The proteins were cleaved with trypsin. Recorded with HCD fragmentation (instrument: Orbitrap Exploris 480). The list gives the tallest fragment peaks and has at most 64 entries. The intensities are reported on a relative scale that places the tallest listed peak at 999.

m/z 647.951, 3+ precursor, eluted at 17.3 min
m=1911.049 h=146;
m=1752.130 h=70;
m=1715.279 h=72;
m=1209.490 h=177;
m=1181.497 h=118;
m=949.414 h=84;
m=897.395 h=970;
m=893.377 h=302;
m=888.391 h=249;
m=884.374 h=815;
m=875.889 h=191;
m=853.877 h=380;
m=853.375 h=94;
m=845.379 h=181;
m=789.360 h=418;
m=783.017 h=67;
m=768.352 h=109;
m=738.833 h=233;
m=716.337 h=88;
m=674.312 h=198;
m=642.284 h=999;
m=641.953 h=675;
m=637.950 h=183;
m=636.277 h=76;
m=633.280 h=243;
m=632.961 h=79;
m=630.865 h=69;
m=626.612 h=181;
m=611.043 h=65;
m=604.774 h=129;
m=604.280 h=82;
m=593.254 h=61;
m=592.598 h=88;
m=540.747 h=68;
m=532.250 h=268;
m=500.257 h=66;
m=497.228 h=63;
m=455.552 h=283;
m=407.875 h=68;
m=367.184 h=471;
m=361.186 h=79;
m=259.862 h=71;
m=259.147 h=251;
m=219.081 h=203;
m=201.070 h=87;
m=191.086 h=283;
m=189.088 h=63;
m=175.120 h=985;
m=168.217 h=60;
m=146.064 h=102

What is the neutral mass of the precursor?
1940.831 Da, found by subtracting 1.00728 from the m/z and multiplying the difference by 3.

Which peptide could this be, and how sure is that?
MSETERQSMESERADR
How sure: 0.99
Other contenders: nothing close

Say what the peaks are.
175.12 y1 +R, 361.19 y3 +AD, 259.15 y4^2 +R, 367.18 y6^2 +SE, 497.23 y8^2 +ME, 540.75 y9^2 +S, 604.77 y10^2 +Q, 532.25 y13^3 +TER, 604.28 y15^3 +SE, 219.08 b2 +MS, 949.41 b8, 1209.49 b10 +ME, 884.37 b15^2, 500.26 y4-17, 716.34 y6-17, 845.38 y7-17, 674.31 y11-17^2, 738.83 y12-17^2, 789.36 y13-17^2, 853.88 y14-17^2, 897.40 y15-17^2, 201.07 b2-18, 191.09 a2, 1181.50 a10, 641.95 parent-18^3, 642.28 parent-17^3